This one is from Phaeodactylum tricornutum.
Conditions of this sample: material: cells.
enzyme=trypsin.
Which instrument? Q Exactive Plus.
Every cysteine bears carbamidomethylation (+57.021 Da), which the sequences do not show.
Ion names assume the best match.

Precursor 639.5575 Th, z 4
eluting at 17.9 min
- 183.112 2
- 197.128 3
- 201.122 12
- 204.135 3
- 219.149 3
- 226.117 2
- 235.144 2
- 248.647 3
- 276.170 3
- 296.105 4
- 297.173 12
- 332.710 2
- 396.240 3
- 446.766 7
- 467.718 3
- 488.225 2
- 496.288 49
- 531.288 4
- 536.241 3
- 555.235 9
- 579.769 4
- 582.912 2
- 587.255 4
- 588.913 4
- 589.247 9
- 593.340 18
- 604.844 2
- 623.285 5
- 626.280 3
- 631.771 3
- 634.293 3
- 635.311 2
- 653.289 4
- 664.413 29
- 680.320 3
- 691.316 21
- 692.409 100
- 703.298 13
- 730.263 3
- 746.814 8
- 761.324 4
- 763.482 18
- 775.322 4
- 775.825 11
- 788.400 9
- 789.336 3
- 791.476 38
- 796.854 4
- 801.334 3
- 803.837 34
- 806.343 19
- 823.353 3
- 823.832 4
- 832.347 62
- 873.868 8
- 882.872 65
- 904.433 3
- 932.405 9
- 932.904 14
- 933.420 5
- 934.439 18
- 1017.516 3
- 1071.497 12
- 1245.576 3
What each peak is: 531.29 y5, 691.32 y6 +C, 806.34 y7 +D, 934.44 y8 +K, 467.72 y8²⁺, 1071.50 y9 +H, 579.77 y10²⁺ +S, 623.29 y11²⁺ +S, 703.30 y12²⁺ +C, 746.81 y13²⁺ +S, 775.32 y14²⁺ +G, 803.84 y15²⁺ +G, 832.35 y16²⁺ +G, 555.24 y16³⁺, 882.87 y17²⁺ +T, 588.91 y17³⁺, 932.41 y18²⁺ +V, 496.29 b4, 248.65 b4²⁺, 593.34 b5 +P, 297.17 b5²⁺, 692.41 b6 +V, 791.48 b7 +V, 396.24 b7²⁺, 446.77 b8²⁺ +T, 823.83 y16-NH3²⁺, 873.87 y17-H2O²⁺, 664.41 a6, 763.48 a7, 183.11 internal-VT-H2O, 197.13 internal-PV, 201.12 internal-VT, 932.90 y18²⁺ isotope
Peptide: RPLEPVVTGGGSCSSHKDCGGIER - near certain, 99%
Modified residues: only the fixed ones
Theoretical neutral mass: 2554.2017 Da
Precursor mass error: -0.3 ppm
Bonds covered: 16 of 23
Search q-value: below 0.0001
Source protein: Uncharacterized protein (PTTT1_LOCUS37443, A0A8J9X4W2)
Position in protein: 198-221
Protein's organism: Phaeodactylum tricornutum
Precursor neutral mass: 2554.201 Da
Order taken from the database: R1-E4, G20-R24